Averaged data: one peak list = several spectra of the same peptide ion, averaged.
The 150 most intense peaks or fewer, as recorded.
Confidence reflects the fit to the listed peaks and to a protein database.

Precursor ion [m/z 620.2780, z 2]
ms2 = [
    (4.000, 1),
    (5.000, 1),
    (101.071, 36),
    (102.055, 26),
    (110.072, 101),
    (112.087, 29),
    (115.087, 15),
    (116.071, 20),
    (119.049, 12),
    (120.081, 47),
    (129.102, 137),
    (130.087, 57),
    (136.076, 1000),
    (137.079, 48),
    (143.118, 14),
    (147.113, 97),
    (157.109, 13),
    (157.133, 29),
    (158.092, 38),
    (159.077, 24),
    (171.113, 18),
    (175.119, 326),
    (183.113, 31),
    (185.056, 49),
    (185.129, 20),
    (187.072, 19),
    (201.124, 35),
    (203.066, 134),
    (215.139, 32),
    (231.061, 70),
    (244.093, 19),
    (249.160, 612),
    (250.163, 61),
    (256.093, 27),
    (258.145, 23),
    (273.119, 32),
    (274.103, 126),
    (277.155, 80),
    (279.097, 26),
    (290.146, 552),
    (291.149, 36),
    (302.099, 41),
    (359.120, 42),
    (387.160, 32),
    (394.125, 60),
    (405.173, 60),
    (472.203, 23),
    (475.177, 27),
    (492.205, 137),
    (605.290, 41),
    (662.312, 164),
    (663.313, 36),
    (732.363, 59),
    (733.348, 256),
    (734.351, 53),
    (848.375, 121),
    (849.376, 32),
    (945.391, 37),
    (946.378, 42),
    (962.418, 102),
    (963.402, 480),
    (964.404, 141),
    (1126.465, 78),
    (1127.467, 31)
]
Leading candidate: LYN(+0.98)DAGISN(+0.98)DR, 99%
Formula: C51H78N14O22; Matched intensity: 84%; Cleavages seen: 10 of 10; Protein match: Transaldolase B (talB, P0A870); Protein positions: 118-128; Species: Escherichia coli; Order not shown by the fragments: none
Peak annotations: y1 = 175.119, y2 = 290.146, y3 = 405.173, y4 = 492.205, y5 = 605.290, y6 = 662.312, y7 = 733.348, y8 = 848.375, y9 = 963.402, y10 = 1126.465, b2 = 277.155, y1-18 = 157.109, y1-17 = 158.092, y2-17 = 273.119, y3-18 = 387.160, y4-17 = 475.177, y9-18 = 945.391, y9-17 = 946.378, a2 = 249.160, int. GI-28 = 143.118, int. DA-28 = 159.077, int. GI = 171.113, int. IS-18 = 183.113, int. SN(+0.98)-18 = 185.056, int. DA = 187.072, int. IS = 201.124, int. SN(+0.98) = 203.066, int. N(+0.98)D = 231.061, int. DAG = 244.093, int. GIS = 258.145, int. YN(+0.98) = 279.097, int. N(+0.98)DA = 302.099, int. N(+0.98)DAG = 359.120, int. YN(+0.98)D = 394.125, immonium R-17 = 112.087, immonium Y = 136.076, immonium Y M+1 = 137.079, a2 M+1 = 250.163, y2 M+1 = 291.149, y6 M+1 = 663.313, y7 M+1 = 734.351, y8 M+1 = 849.376, y9 M+1 = 964.404, y10 M+1 = 1127.467

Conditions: Material from Escherichia coli was analysed. MS/MS fragmentation: HCD.